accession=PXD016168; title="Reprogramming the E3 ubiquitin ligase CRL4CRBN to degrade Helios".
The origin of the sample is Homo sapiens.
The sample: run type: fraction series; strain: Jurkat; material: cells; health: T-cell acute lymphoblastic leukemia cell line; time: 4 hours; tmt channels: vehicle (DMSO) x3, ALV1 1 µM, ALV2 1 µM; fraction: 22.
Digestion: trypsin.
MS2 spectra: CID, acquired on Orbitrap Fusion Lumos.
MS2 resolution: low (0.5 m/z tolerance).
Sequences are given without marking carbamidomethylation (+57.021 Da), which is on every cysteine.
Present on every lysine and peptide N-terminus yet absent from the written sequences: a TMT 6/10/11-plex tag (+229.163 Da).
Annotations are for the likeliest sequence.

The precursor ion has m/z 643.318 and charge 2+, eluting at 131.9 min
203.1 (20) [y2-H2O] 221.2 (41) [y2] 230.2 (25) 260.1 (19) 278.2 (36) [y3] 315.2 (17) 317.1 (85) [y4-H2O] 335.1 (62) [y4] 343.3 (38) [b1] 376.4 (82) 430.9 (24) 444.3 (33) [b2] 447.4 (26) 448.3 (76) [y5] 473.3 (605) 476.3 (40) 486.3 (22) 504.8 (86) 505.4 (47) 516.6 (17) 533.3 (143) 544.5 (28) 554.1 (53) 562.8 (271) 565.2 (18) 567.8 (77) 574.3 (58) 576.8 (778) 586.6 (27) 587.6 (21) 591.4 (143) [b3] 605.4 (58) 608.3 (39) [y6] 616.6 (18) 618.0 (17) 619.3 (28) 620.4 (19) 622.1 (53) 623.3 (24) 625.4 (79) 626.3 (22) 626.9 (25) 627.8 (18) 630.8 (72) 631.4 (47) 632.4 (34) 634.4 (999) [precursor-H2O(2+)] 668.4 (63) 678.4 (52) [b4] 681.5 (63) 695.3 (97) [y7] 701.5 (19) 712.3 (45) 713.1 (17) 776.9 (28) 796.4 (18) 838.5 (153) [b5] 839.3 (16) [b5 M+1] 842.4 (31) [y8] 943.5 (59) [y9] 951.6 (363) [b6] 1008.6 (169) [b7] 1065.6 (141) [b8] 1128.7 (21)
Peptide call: LTFSCLGGSD - secure
Chemical formula: C52[13C]4H89N12[15N]O19S
Calculated monoisotopic mass: 1284.6223 Da
Bond coverage: 8 of 9
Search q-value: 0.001